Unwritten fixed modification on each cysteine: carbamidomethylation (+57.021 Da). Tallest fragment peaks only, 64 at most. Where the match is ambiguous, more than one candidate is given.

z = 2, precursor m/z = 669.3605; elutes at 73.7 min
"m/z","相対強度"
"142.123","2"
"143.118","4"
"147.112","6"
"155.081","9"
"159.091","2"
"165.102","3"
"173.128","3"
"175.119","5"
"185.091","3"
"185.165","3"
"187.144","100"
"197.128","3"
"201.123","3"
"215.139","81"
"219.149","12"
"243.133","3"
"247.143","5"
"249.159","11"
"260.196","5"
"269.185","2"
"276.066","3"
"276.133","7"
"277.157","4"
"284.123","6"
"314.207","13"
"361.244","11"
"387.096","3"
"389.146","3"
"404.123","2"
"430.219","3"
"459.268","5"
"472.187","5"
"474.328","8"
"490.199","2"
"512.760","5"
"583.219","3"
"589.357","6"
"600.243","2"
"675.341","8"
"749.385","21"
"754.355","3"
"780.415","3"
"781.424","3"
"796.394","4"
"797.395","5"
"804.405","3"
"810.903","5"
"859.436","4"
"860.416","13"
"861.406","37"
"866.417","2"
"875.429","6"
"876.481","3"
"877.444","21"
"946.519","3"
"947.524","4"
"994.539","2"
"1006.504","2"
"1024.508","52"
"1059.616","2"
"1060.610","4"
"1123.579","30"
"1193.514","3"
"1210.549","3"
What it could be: {"TLVFQCDLTLK": 0.99}
Mods: only the fixed ones | Theoretical neutral mass: 1336.7061 Da | Error: +0.3 ppm | Intensity explained: 69% | Source protein: Rho GTPase-activating protein 29 (ARHGAP29, Q52LW3) | Species: Homo sapiens | Measured neutral mass: 1336.706 Da | Stretches of unproven order: T1-L2
What each peak is: 147.11 y1, 260.20 y2, 361.24 y3, 474.33 y4, 589.36 y5, 749.39 y6, 877.44 y7, 1024.51 y8, 512.76 y8++, 1123.58 y9, 215.14 b2, 314.21 b3, 859.44 y7-H2O, 860.42 y7-NH3, 430.22 y7-H2O++, 1006.50 y8-H2O, 197.13 b2-H2O, 187.14 a2, 219.15 internal VF-CO, 247.14 internal VF, 276.07 internal CD, 276.13 internal FQ, 389.15 internal CDL, 404.12 internal QCD, 490.20 internal CDLT

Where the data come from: Taxonomy: Homo sapiens. Sample conditions: strain: RPTEC/TERT1; material: renal proximal tubular epithelial cells; genotype: APEX2 only; extract: streptavidin enrichment of biotinylated proteins. The digest was prepared with trypsin. The instrument in this experiment was Q Exactive.